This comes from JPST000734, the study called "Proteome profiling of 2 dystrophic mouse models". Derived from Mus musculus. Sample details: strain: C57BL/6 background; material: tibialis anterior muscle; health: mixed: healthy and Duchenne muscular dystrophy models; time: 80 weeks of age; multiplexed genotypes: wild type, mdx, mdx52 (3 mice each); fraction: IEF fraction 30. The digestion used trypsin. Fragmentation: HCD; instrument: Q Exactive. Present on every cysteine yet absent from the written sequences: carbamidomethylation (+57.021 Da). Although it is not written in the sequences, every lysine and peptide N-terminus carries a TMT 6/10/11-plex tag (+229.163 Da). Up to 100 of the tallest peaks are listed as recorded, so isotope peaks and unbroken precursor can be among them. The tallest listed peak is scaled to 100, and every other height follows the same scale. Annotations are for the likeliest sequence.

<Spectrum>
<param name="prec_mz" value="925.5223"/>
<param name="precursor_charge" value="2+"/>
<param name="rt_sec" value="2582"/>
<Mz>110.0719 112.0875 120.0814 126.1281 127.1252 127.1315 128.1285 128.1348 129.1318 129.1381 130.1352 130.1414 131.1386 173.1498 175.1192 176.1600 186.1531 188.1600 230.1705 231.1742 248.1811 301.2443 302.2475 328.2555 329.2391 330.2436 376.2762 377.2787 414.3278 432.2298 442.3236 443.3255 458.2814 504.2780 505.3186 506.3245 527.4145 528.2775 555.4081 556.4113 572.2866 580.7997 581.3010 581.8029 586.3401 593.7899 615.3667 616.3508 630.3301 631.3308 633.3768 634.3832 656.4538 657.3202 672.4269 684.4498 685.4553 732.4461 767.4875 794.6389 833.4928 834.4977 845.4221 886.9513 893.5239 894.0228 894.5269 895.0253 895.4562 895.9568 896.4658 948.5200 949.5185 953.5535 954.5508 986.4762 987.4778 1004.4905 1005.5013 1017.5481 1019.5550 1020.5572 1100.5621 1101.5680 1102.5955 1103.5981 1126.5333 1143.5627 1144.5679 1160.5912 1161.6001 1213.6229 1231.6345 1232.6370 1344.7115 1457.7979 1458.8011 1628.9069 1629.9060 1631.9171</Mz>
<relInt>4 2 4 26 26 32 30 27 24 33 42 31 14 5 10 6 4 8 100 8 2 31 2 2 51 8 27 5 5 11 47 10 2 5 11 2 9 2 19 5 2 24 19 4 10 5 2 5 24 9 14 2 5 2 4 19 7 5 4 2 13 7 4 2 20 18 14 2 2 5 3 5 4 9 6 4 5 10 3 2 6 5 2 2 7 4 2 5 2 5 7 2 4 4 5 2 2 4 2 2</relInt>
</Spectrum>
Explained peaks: y1 +K 376.2762 | y2 +E 505.3186 | y3 +Q 633.3768 | y4 +V 732.4461 | y5 +T 833.4928 | y6 +D 948.5200 | y7 +A 1019.5550 | b1 +V 329.2391 | b2 +L 442.3236 | b3 +I 555.4081 | b4 +E 684.4498 | b7 +M[Oxidation]AD 1017.5481 | y3-H2O 615.3667 | y3-NH3 616.3508 | y8-CH4SO 1102.5955 | y9-CH4SO 1231.6345 | y11-CH4SO 1457.7979 | b5-CH4SO 767.4875 | b7-CH4SO 953.5535 | a1 301.2443 | a2 414.3278 | a3 527.4145 | a4 656.4538 | prec-CH4SO^2+ 893.5239 | tag ion 230.1705 | reporter 126.1281 | reporter 127.1252 | reporter 127.1315 | reporter 128.1285 | reporter 128.1348 | reporter 129.1318 | reporter 129.1381 | reporter 130.1352 | reporter 130.1414 | reporter 131.1386 | tag ion isotope 231.1742 | a1 isotope 302.2475 | b1 isotope 330.2436 | y1 isotope 377.2787 | b2 isotope 443.3255 | y2 isotope 506.3245 | b3 isotope 556.4113 | y3 isotope 634.3832 | b4 isotope 685.4553 | y5 isotope 834.4977 | prec-CH4SO^2+ isotope 894.0228 | prec-CH4SO^2+ 2nd isotope 894.5269 | prec-CH4SO^2+ 3rd isotope 895.0253 | y6 isotope 949.5185 | b7-CH4SO isotope 954.5508 | y7 isotope 1020.5572 | y8-CH4SO isotope 1103.5981 | y9-CH4SO isotope 1232.6370 | y11-CH4SO isotope 1458.8011
Possible peptides:
- VLIEM[Oxidation]ADTVQEK	99%
Calculated monoisotopic mass: 1849.0272 Da
Precursor error: +1.5 ppm
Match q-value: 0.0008
Source protein: Inactive phospholipase C-like protein 1 (Plcl1, Q3USB7)
Protein positions: 981-992
Residues whose order the peaks leave open: none